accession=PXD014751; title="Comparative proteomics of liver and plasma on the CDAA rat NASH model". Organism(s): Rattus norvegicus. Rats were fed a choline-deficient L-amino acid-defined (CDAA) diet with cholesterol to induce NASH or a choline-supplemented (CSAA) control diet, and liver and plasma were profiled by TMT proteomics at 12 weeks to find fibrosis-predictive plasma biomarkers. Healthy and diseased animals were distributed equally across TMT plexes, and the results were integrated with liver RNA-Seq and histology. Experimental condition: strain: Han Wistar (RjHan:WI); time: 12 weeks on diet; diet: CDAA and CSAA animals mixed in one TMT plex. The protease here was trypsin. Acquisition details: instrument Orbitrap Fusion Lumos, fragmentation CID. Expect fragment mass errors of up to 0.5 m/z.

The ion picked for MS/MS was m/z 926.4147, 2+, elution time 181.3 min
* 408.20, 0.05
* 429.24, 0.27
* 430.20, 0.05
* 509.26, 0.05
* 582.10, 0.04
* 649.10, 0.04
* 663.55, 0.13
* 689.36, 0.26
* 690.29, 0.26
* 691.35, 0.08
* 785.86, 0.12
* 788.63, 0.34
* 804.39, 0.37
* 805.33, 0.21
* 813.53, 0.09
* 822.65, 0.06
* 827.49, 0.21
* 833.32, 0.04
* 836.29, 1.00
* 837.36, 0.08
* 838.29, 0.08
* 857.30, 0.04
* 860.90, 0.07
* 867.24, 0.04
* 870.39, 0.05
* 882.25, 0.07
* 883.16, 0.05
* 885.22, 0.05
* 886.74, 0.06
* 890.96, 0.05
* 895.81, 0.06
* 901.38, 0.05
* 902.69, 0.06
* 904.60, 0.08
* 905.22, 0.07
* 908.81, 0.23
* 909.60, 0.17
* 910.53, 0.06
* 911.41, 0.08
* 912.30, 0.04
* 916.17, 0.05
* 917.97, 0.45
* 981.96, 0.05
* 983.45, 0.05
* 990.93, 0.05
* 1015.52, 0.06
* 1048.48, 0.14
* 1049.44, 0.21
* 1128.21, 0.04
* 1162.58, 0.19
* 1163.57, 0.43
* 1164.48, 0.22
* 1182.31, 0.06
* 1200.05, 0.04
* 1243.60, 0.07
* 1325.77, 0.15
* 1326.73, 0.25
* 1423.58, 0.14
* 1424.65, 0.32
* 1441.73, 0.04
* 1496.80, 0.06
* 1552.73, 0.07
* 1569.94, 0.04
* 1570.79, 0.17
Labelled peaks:
429.24 → b2
430.20 → b2 isotope
689.36 → b4
690.29 → y5
691.35 → y5 isotope
804.39 → b5
805.33 → b5 isotope
901.38 → b6
1015.52 → b7
1048.48 → y8
1162.58 → b8
1163.57 → y9
1164.48 → y9 isotope
1325.77 → b9
1326.73 → y10
1423.58 → y11
1552.73 → b11-NH3
Best match: [+229.1629]-AQPYDPNFYDETY
Confidence in the match: 99%
Not ruled out: n/a
Modifications: a TMT 6/10/11-plex tag on the N-terminus
Theoretical neutral mass: 1850.8202 Da
Error: -2.9 ppm
Cleavages seen: 8 of 12
Peptide ends: one end was not made by the enzyme
Stretches of unproven order: A1-Q2, D10-Y13